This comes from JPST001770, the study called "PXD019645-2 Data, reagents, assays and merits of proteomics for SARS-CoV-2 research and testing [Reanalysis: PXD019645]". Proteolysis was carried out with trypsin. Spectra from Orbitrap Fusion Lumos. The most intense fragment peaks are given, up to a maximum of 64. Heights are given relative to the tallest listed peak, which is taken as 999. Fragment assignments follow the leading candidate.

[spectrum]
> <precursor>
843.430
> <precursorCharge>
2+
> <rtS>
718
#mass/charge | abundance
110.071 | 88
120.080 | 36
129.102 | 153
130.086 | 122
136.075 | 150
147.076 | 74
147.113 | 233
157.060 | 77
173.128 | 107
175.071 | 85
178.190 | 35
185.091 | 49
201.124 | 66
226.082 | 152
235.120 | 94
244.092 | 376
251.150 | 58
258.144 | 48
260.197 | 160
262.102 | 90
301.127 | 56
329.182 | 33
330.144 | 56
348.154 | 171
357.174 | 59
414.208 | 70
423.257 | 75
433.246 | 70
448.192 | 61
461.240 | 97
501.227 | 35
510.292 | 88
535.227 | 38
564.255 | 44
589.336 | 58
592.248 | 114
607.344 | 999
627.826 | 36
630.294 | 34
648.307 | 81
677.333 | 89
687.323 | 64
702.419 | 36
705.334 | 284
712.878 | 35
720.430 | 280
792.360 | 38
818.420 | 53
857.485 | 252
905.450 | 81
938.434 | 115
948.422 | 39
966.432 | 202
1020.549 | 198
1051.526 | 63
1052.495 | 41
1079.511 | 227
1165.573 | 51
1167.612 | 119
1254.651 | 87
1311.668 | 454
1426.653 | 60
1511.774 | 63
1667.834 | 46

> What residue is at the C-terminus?
Lysine, i.e. K.

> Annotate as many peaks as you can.
110.071 = imm(H), 120.080 = imm(F), 129.102 = y1-H2O, 130.086 = y1-NH3, 136.075 = imm(Y), 147.076 = a2, 147.113 = y1, 157.060 = b2-H2O, 173.128 = internal SL-CO, 175.071 = b2, 185.091 = internal PS, 201.124 = internal SL, 244.092 = b3-H2O, 251.150 = internal HL, 258.144 = internal SLG, 260.197 = y2, 262.102 = b3, 301.127 = internal YH, 330.144 = internal PSY-H2O, 348.154 = internal PSY, 357.174 = b4-H2O, 423.257 = y3, 461.240 = internal LPSY, 501.227 = b6-H2O, 510.292 = y4, 535.227 = internal SFYH, 589.336 = y5-H2O, 607.344 = y5, 627.826 = y10(2+), 648.307 = b7-H2O, 702.419 = y6-H2O, 712.878 = y12(2+), 720.430 = y6, 857.485 = y7, 938.434 = a9, 948.422 = b9-H2O, 966.432 = b9, 1020.549 = y8, 1079.511 = b10, 1167.612 = y9, 1254.651 = y10, 1311.668 = y11, 1426.653 = b13, 1511.774 = y13

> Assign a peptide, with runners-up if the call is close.
SSSLGSFYHLPSYLK
Conf.: secure

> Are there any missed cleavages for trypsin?
Zero.